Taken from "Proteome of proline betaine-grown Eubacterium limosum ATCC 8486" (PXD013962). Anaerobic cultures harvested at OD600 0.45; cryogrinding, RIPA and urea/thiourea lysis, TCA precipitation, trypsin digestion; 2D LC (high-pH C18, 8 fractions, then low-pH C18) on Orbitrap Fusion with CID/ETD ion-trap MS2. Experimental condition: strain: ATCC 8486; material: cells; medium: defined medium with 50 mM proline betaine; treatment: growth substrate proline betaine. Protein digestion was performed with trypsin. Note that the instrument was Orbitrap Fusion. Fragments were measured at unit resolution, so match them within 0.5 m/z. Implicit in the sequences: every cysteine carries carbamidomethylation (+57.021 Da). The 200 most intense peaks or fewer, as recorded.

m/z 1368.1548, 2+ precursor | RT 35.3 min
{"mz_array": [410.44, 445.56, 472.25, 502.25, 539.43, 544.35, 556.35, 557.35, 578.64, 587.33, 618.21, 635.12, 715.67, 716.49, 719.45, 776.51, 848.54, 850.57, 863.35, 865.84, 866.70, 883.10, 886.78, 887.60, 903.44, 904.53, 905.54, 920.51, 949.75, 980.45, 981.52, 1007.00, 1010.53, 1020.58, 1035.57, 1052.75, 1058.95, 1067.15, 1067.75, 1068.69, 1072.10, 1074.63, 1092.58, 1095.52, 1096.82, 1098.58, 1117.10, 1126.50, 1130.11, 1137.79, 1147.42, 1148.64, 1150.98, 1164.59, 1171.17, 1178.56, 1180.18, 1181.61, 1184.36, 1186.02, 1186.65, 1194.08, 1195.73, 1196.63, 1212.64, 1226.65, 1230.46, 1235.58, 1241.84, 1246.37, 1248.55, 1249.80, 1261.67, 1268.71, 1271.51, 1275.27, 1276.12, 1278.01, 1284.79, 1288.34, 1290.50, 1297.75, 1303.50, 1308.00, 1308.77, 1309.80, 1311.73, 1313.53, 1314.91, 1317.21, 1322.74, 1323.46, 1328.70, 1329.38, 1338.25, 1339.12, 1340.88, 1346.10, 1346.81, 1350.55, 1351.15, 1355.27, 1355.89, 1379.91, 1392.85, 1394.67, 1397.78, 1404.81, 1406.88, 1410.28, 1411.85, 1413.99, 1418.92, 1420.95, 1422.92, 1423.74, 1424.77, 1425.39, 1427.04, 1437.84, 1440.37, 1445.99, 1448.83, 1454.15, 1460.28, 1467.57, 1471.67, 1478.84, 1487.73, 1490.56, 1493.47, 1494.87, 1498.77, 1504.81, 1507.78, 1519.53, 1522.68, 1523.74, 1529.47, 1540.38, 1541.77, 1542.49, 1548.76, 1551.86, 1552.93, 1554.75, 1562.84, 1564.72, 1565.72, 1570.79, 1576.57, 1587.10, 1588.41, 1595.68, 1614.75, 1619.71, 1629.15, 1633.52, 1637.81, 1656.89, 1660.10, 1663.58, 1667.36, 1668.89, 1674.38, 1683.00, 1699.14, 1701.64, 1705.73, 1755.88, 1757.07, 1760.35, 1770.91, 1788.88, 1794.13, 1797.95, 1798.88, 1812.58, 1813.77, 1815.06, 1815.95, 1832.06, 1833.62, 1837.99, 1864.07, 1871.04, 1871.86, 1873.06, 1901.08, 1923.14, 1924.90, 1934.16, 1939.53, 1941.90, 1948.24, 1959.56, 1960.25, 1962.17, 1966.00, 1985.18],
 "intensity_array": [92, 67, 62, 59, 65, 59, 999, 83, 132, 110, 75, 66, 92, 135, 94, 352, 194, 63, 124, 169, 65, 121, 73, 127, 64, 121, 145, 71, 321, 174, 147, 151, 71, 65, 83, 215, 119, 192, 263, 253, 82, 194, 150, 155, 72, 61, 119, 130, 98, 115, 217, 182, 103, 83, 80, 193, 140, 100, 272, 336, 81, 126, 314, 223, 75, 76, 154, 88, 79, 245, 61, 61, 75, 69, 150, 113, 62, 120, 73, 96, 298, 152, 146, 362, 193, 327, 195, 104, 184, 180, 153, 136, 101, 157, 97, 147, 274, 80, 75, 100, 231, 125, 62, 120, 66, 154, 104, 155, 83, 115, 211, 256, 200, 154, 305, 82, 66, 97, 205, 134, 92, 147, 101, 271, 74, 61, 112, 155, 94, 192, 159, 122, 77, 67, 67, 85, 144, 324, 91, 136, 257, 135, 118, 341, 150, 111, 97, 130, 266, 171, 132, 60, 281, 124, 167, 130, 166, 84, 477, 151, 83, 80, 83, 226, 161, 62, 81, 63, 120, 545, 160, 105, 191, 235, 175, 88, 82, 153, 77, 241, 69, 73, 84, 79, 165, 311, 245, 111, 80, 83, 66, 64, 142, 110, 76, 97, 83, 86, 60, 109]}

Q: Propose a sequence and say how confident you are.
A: MLENYTIDGFENIQYQGYPALQK
Estimated confidence: 0.99

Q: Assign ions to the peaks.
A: 556.35 (y_5); 1755.88 (y_15); 776.51 (y_7); 1551.86 (y_13); 1523.74 (b_13-NH3); 1195.73 (y_10); 1871.04 (y_16); 1422.92 (y_12); 1067.75 (y_9); 1246.37 (y_21++); 1871.86 (y_16 M+1); 1668.89 (b_14); 1196.63 (y_10 M+1); 848.54 (b_7-NH3); 980.45 (b_8); 1757.07 (y_15 M+1); 1552.93 (y_13 M+1); 1522.68 (b_13-H2O); 904.53 (y_8); 1941.90 (b_16-H2O); 1313.53 (b_11); 719.45 (y_6); 557.35 (y_5 M+1); 1423.74 (y_12 M+1); 1832.06 (b_15); 1020.58 (b_9-NH3); 539.43 (y_5-NH3); 1966.00 (y_17-H2O)

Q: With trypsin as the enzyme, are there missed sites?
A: Count: 0.

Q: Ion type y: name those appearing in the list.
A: y5, y6, y7, y8, y9, y10, y12, y13, y15, y16 and y21.